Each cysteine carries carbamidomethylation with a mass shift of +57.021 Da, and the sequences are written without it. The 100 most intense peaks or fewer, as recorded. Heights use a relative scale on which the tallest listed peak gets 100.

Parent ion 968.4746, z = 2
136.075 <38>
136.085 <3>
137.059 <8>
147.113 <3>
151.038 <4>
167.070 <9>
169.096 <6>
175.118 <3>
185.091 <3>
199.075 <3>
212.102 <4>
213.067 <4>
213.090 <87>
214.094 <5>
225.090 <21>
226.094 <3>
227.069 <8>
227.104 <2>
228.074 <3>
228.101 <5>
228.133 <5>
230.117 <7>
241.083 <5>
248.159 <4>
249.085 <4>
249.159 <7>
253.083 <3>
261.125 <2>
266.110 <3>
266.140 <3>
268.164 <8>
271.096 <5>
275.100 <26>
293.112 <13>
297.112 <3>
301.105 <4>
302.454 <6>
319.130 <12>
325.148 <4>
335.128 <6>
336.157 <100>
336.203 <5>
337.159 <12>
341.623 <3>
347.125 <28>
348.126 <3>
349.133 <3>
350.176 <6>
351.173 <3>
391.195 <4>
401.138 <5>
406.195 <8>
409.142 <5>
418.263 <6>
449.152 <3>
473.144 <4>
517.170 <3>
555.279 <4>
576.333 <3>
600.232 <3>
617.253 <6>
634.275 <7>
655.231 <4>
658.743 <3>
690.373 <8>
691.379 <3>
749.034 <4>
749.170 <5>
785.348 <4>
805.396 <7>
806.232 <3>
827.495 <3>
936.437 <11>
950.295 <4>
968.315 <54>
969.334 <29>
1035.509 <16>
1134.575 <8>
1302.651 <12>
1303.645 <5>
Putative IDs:
  [+42.0106]-SYLNNPAVVMDNGTGLTK (almost certain)
PTMs: acetylation on the N-terminus
Elemental formula: C83H134N22O29S
Precursor mass error: -3.2 ppm
Matched intensity: 26%
Bond coverage: 12 of 17
From protein: Actin-related protein 3 (ARP3, P47117)
Protein positions: 2-19
Organism: Saccharomyces cerevisiae
Identified fragments: 147.113: y_1, 248.159: y_2, 418.263: y_4, 576.333: y_6, 690.373: y_7, 805.396: y_8, 936.437: y_9, 1035.509: y_10, 1134.575: y_11, 1302.651: y_13, 293.112: b_2, 406.195: b_3, 634.275: b_5, 275.100: b_2-H2O, 617.253: b_5-NH3, 785.348: b_7-NH3, 268.164: int PAV, 391.195: int YLN, 136.075: imm. Y, 691.379: y_7 M+1, 1303.645: y_13 M+1

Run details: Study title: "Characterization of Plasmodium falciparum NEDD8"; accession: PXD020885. Species of origin: Saccharomyces cerevisiae. Experimental condition: strain: BY4741; material: anti-HA immunoprecipitate of cell lysate; genotype: rub1 deletion expressing HA-tagged P. falciparum NEDD8; treatment: anti-HA immunoprecipitation; medium: YPD; extract: in-gel tryptic digest. Protease: trypsin. Spectra from Q Exactive HF, fragmentation method HCD.